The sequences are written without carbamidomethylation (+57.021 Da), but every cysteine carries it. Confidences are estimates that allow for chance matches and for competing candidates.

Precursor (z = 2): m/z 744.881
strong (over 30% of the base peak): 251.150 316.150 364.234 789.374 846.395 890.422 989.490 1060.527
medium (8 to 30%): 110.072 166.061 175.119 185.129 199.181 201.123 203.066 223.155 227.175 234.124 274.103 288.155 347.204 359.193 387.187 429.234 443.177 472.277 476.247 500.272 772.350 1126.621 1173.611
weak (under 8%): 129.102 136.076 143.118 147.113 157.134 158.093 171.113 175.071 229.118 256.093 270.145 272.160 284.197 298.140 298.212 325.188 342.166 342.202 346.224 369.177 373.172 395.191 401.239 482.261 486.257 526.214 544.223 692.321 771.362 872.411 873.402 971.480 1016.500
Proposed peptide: SDIIAVTPSEETAR [0.99]
Molecular formula: C62H105N17O25
Precursor neutral mass: 1487.747 Da
Specificity: one end was not made by the enzyme
Identified fragments: 175.119 y1, 347.204 y3, 476.247 y4, 692.321 y6, 789.374 y7, 395.191 y7++, 890.422 y8, 989.490 y9, 1060.527 y10, 1173.611 y11, 203.066 b2, 316.150 b3, 429.234 b4, 500.272 b5, 158.093 y1-NH3, 771.362 y7-H2O, 772.350 y7-NH3, 872.411 y8-H2O, 873.402 y8-NH3, 971.480 y9-H2O, 298.140 b3-H2O, 482.261 b5-H2O, 175.071 a2, 288.155 a3, 401.239 a4, 472.277 a5, 143.118 internal AV-CO, 157.134 internal IA-CO, 171.113 internal AV, 185.129 internal IA, 199.181 internal II-CO, 201.123 internal VT, 227.175 internal II, 229.118 internal DI, 272.160 internal AVT, 284.197 internal IAV, 298.212 internal IIA, 342.202 internal DII, 443.177 internal PSEE, 544.223 internal PSEET

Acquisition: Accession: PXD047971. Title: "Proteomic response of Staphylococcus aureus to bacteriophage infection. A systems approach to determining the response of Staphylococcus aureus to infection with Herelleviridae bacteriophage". Sample origin: Staphylococcus aureus. The study asks how a phage-resistant clinical Staphylococcus aureus strain of sequence type 239 responds to infection with a Herelleviridae phage. Exponential cultures were either infected with phage vB_SauM-515A1 at MOI 10 or left uninfected for 30 min, in three biological replicates, and analysed by proteomics alongside transcriptomics. Recorded for this sample: strain: SA191REV (sequence type 239); material: cells; medium: LB. The digesting enzyme was trypsin. Acquisition was done on Q Exactive HF.